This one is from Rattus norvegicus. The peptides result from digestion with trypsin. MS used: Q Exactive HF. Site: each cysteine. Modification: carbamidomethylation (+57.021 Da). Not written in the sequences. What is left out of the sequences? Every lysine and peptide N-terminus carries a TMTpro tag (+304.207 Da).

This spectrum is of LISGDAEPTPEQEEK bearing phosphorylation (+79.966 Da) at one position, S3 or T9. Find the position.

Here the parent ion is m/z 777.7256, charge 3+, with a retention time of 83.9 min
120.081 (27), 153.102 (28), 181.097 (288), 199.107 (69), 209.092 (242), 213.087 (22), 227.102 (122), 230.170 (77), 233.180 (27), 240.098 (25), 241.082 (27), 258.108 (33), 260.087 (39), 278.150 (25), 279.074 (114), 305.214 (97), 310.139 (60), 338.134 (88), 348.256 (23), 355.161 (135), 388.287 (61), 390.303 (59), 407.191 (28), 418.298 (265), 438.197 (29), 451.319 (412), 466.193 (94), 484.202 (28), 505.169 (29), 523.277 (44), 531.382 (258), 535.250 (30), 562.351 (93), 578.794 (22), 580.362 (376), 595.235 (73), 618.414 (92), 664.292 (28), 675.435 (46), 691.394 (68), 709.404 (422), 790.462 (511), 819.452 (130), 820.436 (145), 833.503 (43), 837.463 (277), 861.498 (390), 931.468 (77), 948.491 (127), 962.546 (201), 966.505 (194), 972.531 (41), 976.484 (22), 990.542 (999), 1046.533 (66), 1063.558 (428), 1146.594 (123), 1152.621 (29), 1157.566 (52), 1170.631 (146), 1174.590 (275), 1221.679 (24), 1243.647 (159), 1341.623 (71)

It sits on T9: LISGDAEPT[Phospho]PEQEEK. The ion evidence from b5 at 790.462, b6 at 861.498 and b7 at 990.542 matches a modified T9 and not a modification on S3.

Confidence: near certain, 99%
Fragment matches:
199.11,int EP-28
209.09,int EP-18
227.10,int EP
240.10,int EQ-18
258.11,int EQ
260.09,int SGD
279.07,int PT[Phospho]
305.21,whole tag
355.16,int PEQ
390.30,a1
418.30,b1
451.32,y1
484.20,int PEQE
505.17,int EPT[Phospho]P
523.28,y6-18^2+
531.38,b2
562.35,y2-18
580.36,y2
618.41,b3
675.44,b4
691.39,y3-18
709.40,y3
790.46,b5
819.45,y4-18
820.44,y4-17
833.50,a6
837.46,y4
861.50,b6
948.49,y5-18
962.55,a7
966.51,y5
972.53,b7-18
990.54,b7
1046.53,y6-17
1063.56,y6
1146.59,y7-98
1170.63,b9-98
1243.65,y8-98
1341.62,y8